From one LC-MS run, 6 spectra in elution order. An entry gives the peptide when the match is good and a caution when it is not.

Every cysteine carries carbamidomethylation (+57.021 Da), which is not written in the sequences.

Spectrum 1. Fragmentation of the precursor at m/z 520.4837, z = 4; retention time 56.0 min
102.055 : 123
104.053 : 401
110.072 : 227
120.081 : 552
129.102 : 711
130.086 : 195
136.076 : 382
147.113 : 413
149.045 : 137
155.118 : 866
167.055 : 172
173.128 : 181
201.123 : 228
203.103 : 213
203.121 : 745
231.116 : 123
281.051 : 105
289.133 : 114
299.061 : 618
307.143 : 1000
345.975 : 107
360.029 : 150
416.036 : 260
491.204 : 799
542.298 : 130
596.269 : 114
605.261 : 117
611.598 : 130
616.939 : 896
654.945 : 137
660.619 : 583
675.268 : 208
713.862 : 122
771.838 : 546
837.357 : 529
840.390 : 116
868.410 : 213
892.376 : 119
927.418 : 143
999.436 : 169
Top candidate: VMSQRHMIDGRWCDCK (90%)
Theoretical neutral mass: 2077.9067 Da
Cleavages seen: 6 of 15
Protein: TAR DNA-binding protein 43 (TARDBP, Q13148)
Residues: 161-176
Measured neutral mass: 2077.906 Da
Order taken from the database: S3-M7, I8-D9, G10-D14
Assigned peaks:
  147.11 y1 +K
  307.14 y2 +C
  491.20 y7^2
  605.26 y9^2 +ID
  616.94 y14^3
  660.62 y15^3 +M
  231.12 b2 +VM
  129.10 y1-18
  130.09 y1-17
  289.13 y2-18
  203.12 a2
  104.05 imm. M
  110.07 imm. H

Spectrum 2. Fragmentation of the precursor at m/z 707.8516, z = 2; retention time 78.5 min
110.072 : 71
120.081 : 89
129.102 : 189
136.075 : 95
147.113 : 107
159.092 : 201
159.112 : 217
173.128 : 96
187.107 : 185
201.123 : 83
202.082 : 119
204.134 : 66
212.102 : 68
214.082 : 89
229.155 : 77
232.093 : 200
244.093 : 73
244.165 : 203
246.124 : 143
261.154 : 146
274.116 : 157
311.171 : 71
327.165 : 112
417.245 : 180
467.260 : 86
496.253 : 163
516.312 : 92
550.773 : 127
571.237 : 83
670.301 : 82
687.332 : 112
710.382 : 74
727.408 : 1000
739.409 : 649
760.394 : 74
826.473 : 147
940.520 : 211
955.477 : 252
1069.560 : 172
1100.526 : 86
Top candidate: SVSWSEPGGGQVPK (90%)
Theoretical neutral mass: 1413.6888 Da
Cleavages seen: 5 of 13
Protein: Metabotropic glutamate receptor 1 (GRM1, Q13255)
Residues: 892-905
Measured neutral mass: 1413.689 Da
Order taken from the database: S1-V2, S3-W4, S5-E6, P7-V12
Assigned peaks:
  147.11 y1 +K
  244.17 y2 +P
  739.41 y8
  955.48 y10 +SE
  187.11 b2 +SV
  129.10 y1-18
  159.11 a2
  212.10 internal-PGG
  496.25 internal-PGGGQV
  159.09 imm. W
Likely co-fragmented peptide: SGSLENVPNVGVNK/2 at m/z 707.37, with b3 232.09, y2 261.15, y4 417.25, y5 516.31, b7 687.33, y7 727.41, y8 826.47, y9 940.52, y10 1069.56

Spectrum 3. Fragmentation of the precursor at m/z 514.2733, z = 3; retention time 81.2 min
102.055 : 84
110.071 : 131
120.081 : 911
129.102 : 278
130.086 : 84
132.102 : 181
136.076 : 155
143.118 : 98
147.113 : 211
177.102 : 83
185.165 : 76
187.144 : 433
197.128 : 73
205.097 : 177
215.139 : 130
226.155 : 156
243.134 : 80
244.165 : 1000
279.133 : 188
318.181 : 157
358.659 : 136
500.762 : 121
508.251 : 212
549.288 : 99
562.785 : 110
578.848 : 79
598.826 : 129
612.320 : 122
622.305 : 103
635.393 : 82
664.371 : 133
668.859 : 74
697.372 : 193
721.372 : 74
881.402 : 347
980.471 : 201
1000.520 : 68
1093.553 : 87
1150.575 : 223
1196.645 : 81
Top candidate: FGLVCVGRVGHDPK (90%)
Theoretical neutral mass: 1539.7980 Da
Cleavages seen: 6 of 13
Protein: Nicotinamide/nicotinic acid mononucleotide adenylyltransferase 3 (NMNAT3, Q96T66)
Residues: 160-173
Measured neutral mass: 1539.798 Da
Order taken from the database: C5-D12
Assigned peaks:
  147.11 y1 +K
  244.17 y2 +P
  562.79 y10^2
  612.32 y11^2 +V
  668.86 y12^2 +L
  697.37 y13^2 +G
  205.10 b2 +FG
  318.18 b3 +L
  129.10 y1-18
  130.09 y1-17
  226.16 y2-18
  177.10 a2
  110.07 imm. H
  120.08 imm. F

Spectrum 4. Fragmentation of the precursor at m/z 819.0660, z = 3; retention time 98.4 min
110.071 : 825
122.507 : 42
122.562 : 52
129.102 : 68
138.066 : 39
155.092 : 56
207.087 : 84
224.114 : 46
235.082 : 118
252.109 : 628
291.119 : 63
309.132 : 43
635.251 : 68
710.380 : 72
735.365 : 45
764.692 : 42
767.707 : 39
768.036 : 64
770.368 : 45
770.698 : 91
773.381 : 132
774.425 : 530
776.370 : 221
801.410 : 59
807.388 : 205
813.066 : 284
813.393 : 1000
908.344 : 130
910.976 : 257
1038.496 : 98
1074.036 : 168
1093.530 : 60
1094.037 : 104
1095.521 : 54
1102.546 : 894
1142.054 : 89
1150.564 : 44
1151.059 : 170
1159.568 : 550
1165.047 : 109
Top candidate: HNGPNDASDGTVRLRGLPFGCSK (60%)
Measured neutral mass: 2454.176 Da
Assigned peaks:
  774.43 y14^2
  910.98 y17^2 +ASD
  1074.04 y20^2 +PND
  1102.55 y21^2 +G
  735.37 y21^3
  1159.57 y22^2 +N
  773.38 y22^3
  252.11 b2 +HN
  309.13 b3 +G
  635.25 b6 +PND
  908.34 b9 +ASD
  129.10 y1-18
  1094.04 y21-17^2
  1150.56 y22-18^2
  1151.06 y22-17^2
  235.08 b2-17
  291.12 b3-18
  224.11 a2
  813.07 precursor-18^3
  813.39 precursor-17^3
  110.07 imm. H

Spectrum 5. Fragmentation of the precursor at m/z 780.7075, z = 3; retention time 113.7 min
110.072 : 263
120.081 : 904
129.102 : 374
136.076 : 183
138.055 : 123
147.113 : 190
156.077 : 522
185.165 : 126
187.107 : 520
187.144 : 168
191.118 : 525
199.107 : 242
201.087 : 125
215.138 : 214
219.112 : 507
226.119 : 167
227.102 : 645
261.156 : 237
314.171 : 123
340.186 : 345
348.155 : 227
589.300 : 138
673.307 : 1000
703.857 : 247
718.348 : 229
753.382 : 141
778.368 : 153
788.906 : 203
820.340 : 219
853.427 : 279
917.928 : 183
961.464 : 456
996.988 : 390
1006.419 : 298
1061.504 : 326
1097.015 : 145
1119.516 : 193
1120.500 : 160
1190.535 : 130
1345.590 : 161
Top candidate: FAEASEEAVSVQRSMQETVNK (99%)
Theoretical neutral mass: 2339.1063 Da
Cleavages seen: 11 of 20
Protein: CAP-Gly domain-containing linker protein 1 (CLIP1, P30622)
Residues: 860-880
Measured neutral mass: 2339.101 Da
Order taken from the database: S5-E6, S10-V11, Q12-V19
Assigned peaks:
  147.11 y1 +K
  261.16 y2 +N
  703.86 y12^2
  753.38 y13^2 +V
  788.91 y14^2 +A
  853.43 y15^2 +E
  961.46 y17^2 +SE
  996.99 y18^2 +A
  1061.50 y19^2 +E
  1097.02 y20^2 +A
  219.11 b2 +FA
  348.16 b3 +E
  1120.50 b11
  129.10 y1-18
  191.12 a2
  187.11 internal-VS
  201.09 internal-AE
  120.08 imm. F

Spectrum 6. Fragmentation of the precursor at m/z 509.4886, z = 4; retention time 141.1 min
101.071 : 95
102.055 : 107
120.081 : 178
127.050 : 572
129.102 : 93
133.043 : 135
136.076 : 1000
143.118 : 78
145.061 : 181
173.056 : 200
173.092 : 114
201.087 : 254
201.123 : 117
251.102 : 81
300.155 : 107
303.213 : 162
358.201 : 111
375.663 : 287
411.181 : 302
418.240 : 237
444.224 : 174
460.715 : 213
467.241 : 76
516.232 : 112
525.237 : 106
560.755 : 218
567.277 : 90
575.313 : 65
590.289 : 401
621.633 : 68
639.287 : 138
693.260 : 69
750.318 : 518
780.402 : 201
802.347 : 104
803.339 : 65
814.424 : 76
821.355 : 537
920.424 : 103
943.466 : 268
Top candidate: GDYFRYLAEVACGDDRK (99%)
Theoretical neutral mass: 2033.9265 Da
Cleavages seen: 12 of 16
Protein: 14-3-3 protein theta (YWHAQ, P27348)
Residues: 123-139
Measured neutral mass: 2033.925 Da
Order taken from the database: G1-D2, F4-R5, G13-D14, R16-K17
Assigned peaks:
  303.21 y2 +RK
  418.24 y3 +D
  590.29 y5 +GD
  750.32 y6 +C
  375.66 y6^2
  821.36 y7 +A
  411.18 y7^2
  920.42 y8 +V
  460.72 y8^2
  525.24 y9^2 +E
  560.76 y10^2 +A
  567.28 y14^3
  621.63 y15^3 +Y
  173.06 b2 +GD
  639.29 b5 +YFR
  802.35 b6 +Y
  129.10 y1-18
  803.34 y7-18
  145.06 a2
  173.09 internal-AE-28
  201.09 internal-AE
  300.16 internal-AEV
  467.24 internal-YFR
  102.06 imm. E
  120.08 imm. F
  133.04 imm. C(cam)
  136.08 imm. Y

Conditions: Taxonomy: Homo sapiens. Enzyme: trypsin. Ions fragmented via HCD.